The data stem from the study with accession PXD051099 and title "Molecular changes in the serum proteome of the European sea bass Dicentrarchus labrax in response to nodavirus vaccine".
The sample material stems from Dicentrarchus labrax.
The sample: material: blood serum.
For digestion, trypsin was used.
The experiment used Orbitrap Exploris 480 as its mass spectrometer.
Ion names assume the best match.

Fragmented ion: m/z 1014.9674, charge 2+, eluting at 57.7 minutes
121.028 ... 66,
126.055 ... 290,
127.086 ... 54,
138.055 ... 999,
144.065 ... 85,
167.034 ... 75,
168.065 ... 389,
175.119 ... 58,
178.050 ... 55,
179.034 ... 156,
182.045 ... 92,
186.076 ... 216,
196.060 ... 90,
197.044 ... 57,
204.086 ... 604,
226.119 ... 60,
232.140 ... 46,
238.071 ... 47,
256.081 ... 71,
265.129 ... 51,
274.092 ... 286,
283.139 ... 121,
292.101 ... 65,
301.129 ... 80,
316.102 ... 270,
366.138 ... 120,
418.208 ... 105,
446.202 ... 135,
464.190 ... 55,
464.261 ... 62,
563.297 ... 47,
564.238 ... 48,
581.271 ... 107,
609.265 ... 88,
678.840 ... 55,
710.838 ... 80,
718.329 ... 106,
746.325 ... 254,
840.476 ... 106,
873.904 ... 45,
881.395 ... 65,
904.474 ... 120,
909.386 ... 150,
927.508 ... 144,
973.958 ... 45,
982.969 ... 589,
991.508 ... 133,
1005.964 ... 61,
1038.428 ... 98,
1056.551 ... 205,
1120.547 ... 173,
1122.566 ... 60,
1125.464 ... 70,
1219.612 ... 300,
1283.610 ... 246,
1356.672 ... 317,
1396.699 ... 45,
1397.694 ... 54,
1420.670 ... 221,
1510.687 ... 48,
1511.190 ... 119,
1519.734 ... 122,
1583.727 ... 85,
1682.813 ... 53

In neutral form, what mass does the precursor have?
The calculation (m/z − 1.00728) × 2 returns 2027.920 Da.

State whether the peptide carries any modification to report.
Yes, the peptide carries oxidation on M15.

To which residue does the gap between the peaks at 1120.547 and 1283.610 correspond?
The difference is 163.063, which corresponds to tyrosine (Y), residue mass 163.063.

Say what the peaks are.
y1 at 175.119; y2 at 232.140; y5 at 563.297; y8 at 904.474; y9 at 991.508; y10 at 1120.547; y11 at 1283.610; y12 at 1420.670; y12(2+) at 710.838; y13 at 1583.727; y14(2+) at 873.904; b3 at 283.139; b4 at 446.202; b5 at 609.265; b6 at 746.325; b7 at 909.386; b8 at 1038.428; b9 at 1125.464; y8-64 at 840.476; y9-64 at 927.508; y10-64 at 1056.551; y11-64 at 1219.612; y12-64 at 1356.672; y12-64(2+) at 678.840; y13-64 at 1519.734; b3-18 at 265.129; a2 at 127.086; a4 at 418.208; a5 at 581.271; a6 at 718.329; a7 at 881.395; precursor-64(2+) at 982.969; precursor-18(2+) at 1005.964; int(YYH) at 464.190

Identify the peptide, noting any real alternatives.
GPQYYHYESPMILAM(ox)GR
Confidence: 95%

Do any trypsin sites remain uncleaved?
Zero.

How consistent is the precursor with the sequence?
Against the calculated m/z of 1014.9690, the error is -1.5 ppm.

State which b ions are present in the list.
b3, b4, b5, b6, b7, b8 and b9.